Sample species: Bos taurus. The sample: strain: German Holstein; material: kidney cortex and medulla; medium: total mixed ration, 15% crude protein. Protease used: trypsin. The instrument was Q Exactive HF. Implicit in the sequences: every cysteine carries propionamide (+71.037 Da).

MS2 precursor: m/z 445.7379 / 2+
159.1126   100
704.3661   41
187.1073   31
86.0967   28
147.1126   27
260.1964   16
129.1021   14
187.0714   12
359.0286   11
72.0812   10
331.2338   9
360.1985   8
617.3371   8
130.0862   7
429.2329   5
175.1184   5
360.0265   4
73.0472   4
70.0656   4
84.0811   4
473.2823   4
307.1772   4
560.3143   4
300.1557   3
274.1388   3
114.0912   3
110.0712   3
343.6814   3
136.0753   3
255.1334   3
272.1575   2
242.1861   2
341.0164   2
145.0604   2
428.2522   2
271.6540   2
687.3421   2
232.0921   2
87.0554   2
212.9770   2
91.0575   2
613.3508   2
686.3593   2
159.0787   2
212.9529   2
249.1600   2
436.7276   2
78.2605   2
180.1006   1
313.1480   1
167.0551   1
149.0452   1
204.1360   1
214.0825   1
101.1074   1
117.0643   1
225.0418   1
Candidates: {"SVSGSLGQR": "99%"}
Modifications: none | Calculated mass: 889.4617 Da | Error: -0.6 ppm | Bond coverage: 6 of 8 | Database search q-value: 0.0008 | Observed mass: 889.461 Da | Peptide ends: one end was not made by the enzyme | Order not fixed by the main ion series: S1-V2, G7-Q8
Fragment annotation: 72.0812 [imm(V)], 86.0967 [imm(L/I)], 117.0643 [SG-CO internal], 145.0604 [SG internal], 159.1126 [a2], 175.1184 [y1], 187.1073 [b2], 214.0825 [SGS-H2O internal], 232.0921 [SGS internal], 271.6540 [y5-H2O(2+)], 274.1388 [b3], 313.1480 [b4-H2O], 343.6814 [y7-H2O(2+)], 360.1985 [y3], 436.7276 [precursor-H2O(2+)], 473.2823 [y4], 560.3143 [y5], 617.3371 [y6], 686.3593 [y7-H2O], 687.3421 [y7-NH3], 704.3661 [y7]